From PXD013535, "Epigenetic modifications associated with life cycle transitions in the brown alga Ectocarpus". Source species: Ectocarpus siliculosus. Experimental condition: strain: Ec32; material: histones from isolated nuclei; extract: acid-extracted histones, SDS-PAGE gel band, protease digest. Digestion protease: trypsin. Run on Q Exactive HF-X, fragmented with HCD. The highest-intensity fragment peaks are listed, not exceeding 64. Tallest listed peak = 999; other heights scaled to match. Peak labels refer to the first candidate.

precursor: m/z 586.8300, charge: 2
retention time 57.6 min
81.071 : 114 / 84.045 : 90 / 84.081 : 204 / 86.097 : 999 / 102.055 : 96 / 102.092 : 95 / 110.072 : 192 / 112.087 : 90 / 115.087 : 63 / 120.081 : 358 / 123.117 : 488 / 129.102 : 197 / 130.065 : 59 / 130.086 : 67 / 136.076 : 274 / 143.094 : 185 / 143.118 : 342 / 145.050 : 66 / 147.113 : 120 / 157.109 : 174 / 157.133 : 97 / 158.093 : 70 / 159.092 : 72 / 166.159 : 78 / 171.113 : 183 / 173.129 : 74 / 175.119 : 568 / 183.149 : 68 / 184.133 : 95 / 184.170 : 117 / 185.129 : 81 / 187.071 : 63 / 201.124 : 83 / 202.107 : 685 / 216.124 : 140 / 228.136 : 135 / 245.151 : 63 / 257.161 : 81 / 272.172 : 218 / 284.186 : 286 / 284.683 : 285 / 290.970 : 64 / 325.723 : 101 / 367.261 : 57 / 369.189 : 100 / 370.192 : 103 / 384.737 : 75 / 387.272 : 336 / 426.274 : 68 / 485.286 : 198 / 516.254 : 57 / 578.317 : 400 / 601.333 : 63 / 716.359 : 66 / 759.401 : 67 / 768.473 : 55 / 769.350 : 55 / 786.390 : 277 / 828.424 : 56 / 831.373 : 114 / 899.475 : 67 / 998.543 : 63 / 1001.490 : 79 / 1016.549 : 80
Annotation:
| m/z | ion |
|---|---|
| 175.12 | y1 +R |
| 387.27 | y3 +IV |
| 1016.55 | y8 |
| 786.39 | b6 |
| 899.48 | b7 +I |
| 998.54 | b8 +V |
| 157.11 | y1-H2O |
| 158.09 | y1-NH3 |
| 257.16 | y2-NH3 |
| 578.32 | precursor-NH3 2+ |
| 84.05 | Imm-Q-NH3 |
| 86.10 | Imm-L/I |
| 112.09 | Imm-R-NH3 |
| 159.09 | Imm-W |
ID: RWSLQDIVR
Confidence: confident
Mods: none
Chemical formula: C52H85N17O14
Calculated monoisotopic mass: 1171.6462 Da
Mass error: -0.6 ppm
Source protein: Pyrophosphate--fructose 6-phosphate 1-phosphotransferase (Esi_0286_0022, D7FV23)
Residues: 826-834
Taxon: Ectocarpus siliculosus
Neutral mass: 1171.645 Da